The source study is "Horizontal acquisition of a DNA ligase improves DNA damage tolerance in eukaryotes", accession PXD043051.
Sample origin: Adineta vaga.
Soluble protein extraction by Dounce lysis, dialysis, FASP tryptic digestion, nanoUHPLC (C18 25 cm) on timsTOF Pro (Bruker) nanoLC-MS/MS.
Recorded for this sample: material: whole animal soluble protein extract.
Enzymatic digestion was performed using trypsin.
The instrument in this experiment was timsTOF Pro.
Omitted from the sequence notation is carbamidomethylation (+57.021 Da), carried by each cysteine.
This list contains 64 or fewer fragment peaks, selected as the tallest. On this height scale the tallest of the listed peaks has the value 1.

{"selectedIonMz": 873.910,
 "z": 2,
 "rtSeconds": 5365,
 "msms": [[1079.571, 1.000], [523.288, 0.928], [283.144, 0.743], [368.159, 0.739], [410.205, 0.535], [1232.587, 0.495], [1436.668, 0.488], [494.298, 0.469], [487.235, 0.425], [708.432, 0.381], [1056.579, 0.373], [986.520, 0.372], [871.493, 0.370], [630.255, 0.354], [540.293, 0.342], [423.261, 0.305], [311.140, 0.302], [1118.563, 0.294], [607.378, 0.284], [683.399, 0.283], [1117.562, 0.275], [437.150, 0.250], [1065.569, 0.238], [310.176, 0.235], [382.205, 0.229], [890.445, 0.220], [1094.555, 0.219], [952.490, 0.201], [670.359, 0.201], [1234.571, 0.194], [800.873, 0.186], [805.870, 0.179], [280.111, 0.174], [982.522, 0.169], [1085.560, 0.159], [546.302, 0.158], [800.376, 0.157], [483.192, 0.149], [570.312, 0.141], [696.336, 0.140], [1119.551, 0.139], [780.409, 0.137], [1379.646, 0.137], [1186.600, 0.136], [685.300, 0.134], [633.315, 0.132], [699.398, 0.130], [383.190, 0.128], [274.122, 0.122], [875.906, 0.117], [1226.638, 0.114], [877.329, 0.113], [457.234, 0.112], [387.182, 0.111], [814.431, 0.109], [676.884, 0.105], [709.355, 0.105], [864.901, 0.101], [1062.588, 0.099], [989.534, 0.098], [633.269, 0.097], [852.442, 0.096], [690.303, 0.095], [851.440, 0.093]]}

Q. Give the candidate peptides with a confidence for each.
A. FYGFDMDYTLALYK
Assignment confidence: secure

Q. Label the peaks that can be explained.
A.
- y2, 310.176
- y3, 423.261
- y4, 494.298
- y5, 607.378
- y6, 708.432
- y7, 871.493
- y8, 986.520
- y9, 1117.562
- y10, 1232.587
- y11, 1379.646
- y12, 1436.668
- y13^2+, 800.376
- b2, 311.140
- b3, 368.159
- b5, 630.255
- a2, 283.144
- p-H2O^2+, 864.901
- y13^2+ 13C, 800.873
- y9 13C, 1118.563

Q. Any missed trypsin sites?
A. No missed sites.

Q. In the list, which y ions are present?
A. y2, y3, y4, y5, y6, y7, y8, y9, y10, y11, y12 and y13.

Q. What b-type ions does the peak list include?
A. b2, b3 and b5.

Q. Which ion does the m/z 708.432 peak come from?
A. It is y6 at m/z 708.432: the last 6 residues (TLALYK), charge 1+.